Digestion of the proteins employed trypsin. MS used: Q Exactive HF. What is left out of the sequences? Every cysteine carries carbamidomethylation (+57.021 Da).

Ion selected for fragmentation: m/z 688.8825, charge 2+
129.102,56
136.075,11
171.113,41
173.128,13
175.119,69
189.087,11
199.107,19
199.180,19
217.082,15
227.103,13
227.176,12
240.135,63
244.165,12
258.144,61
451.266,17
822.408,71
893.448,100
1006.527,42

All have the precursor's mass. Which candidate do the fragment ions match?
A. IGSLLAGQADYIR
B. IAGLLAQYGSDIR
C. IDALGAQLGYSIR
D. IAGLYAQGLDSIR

The answer is A.

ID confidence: high, 99%
Identified fragments: 136.075 [imm Y], 171.113 [b_2], 175.119 [y_1], 199.180 [internal LL-28], 227.176 [internal LL], 240.135 [b_3-18], 258.144 [b_3], 451.266 [y_3], 822.408 [y_7], 893.448 [y_8], 1006.527 [y_9]